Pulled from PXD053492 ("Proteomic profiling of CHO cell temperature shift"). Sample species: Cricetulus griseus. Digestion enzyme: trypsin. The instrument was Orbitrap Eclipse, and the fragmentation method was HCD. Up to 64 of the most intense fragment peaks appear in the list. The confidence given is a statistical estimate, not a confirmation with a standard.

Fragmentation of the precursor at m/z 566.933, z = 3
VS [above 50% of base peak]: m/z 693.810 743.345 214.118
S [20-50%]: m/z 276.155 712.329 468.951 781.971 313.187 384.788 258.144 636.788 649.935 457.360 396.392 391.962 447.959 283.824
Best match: GGVVNAAKDEHETDEK (90%)
Modified residues: none | Molecular formula: C69H111N21O29 | Explained intensity: 65% | Backbone bonds with an ion: 4 of 15 | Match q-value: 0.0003 | Neutral mass: 1697.777 Da
Peak assignments:
276.155  y_2+
636.788  y_11++
693.810  y_12++
743.345  y_13++
214.118  b_3+
313.187  b_4+
712.329  b_14++
258.144  y_2-H2O+